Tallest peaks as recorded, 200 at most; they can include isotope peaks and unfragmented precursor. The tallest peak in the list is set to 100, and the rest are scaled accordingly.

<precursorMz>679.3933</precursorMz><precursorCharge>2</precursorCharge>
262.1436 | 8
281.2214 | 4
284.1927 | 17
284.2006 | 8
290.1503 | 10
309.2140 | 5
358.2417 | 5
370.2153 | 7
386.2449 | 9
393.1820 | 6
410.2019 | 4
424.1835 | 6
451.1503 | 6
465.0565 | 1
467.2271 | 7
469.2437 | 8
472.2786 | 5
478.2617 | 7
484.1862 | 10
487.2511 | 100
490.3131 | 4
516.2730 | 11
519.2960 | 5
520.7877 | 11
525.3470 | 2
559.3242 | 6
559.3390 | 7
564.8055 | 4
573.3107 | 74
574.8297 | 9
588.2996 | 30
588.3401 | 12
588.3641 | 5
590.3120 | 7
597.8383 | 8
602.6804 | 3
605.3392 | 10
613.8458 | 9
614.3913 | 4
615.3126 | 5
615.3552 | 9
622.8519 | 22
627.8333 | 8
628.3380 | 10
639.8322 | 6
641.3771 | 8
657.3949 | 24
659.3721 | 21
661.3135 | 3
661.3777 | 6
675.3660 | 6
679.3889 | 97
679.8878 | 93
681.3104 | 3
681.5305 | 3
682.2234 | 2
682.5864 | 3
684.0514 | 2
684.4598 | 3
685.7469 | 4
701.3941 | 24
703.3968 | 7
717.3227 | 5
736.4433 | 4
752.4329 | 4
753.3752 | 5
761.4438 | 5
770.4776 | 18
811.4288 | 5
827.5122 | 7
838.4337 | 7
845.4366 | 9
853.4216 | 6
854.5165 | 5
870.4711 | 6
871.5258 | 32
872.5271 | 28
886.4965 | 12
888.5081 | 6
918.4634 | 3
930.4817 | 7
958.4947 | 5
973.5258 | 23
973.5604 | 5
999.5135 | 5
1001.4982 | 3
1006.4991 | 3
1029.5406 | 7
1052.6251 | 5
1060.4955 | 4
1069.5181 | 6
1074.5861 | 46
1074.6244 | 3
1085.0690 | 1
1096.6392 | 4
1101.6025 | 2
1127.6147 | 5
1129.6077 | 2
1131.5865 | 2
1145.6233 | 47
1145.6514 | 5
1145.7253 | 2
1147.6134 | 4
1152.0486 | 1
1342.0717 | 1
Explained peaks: 487.25 [y4] | 679.39 [p²⁺] | 679.89 [p²⁺ iso1] | 573.31 [y10²⁺] | 1145.62 [y10] | 1074.59 [y9] | 871.53 [b8] | 588.30 [y5] | 872.53 [b8 iso1] | 657.39 [b6] | 701.39 [y6] | 973.53 [y8] | 622.85 [y11²⁺] | 770.48 [b7] | 886.50 [y7] | 613.85 [y11-H2O²⁺] | 469.24 [y4-H2O] | 262.14 [y2] | 284.20 [b3] | 478.26 [y8-H2O²⁺] | 472.28 [b5] | 854.52 [b8-NH3] | 1127.61 [y10-H2O] | 1096.64 [b10] | 564.81 [y10-NH3²⁺]
Peptide: LVATSK[Carbamidomethyl]ITPQDK [0.90]
Mods: carbamidomethylation on K6
Chemical formula: C59H104N16O20
Error: +7.9 ppm
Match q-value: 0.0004
Protein: Sorting nexin-9 (Snx9, Q91VH2)

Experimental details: The biological material was derived from Mus musculus. Recorded for this sample: material: bone marrow myeloma cells; treatment: immunoprecipitation with anti-YBX1 antibody; extract: YBX1 immunoprecipitate, in-gel trypsin digest. The proteins were cleaved with trypsin. MS/MS on Q Exactive HF, fragmentation by CID.